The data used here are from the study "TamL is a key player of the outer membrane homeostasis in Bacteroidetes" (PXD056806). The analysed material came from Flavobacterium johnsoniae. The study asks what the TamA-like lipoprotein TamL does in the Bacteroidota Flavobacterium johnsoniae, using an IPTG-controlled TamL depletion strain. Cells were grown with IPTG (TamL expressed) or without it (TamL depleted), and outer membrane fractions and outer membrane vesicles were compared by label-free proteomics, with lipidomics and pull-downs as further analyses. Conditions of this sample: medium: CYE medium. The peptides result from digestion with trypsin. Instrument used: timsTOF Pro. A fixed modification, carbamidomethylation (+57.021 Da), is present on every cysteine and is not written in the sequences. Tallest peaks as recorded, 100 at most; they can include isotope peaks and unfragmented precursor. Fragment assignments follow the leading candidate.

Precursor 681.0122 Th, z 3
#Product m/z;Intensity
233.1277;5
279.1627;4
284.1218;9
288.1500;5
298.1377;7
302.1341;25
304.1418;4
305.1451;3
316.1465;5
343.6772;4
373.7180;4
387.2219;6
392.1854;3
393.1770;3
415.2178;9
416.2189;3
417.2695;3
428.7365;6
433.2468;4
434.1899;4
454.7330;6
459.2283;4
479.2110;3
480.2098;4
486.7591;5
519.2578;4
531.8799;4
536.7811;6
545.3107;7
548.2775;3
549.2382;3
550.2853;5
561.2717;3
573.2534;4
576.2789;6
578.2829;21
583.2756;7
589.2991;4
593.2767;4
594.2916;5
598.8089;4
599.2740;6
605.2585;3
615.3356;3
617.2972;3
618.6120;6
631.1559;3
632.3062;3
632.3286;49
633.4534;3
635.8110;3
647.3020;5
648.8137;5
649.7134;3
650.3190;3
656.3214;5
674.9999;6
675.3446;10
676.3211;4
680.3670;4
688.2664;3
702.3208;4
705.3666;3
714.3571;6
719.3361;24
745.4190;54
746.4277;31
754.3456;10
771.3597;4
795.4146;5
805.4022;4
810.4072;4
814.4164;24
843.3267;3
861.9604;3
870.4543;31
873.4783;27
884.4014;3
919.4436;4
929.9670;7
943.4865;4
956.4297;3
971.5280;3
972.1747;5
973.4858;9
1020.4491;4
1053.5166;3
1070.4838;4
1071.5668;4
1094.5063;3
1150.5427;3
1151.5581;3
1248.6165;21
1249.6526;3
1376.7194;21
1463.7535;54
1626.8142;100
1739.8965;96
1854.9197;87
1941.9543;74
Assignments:
mz,ion
284.1218,b3-H2O
302.1341,b3
387.2219,a4
415.2178,b4
416.2189,b4 iso1
428.7365,y7-NH3++
479.2110,int(SDLY)
545.3107,y4
550.2853,a5
576.2789,y9++
578.2829,b5
617.2972,int(PYN(+0.98)QI)
632.3286,y5
647.3020,b6-H2O
648.8137,b11++
674.9999,precursor-H2O+++
675.3446,precursor-NH3+++
745.4190,y6
746.4277,y6 iso1
805.4022,y13-NH3++
870.4543,y14++
873.4783,y7
919.4436,y15-NH3++
1053.5166,b9
1150.5427,b10-H2O
1151.5581,y9
1248.6165,y10
1376.7194,y11
1463.7535,y12
1626.8142,y13
1739.8965,y14
1854.9197,y15
1941.9543,y16
Best hit: VSDLYSKPYN(+0.98)QISEQLR
Confidence in the match: 0.98
Formula: C90H141N23O31
Error: -0.8 ppm
Share of listed intensity explained: 71%
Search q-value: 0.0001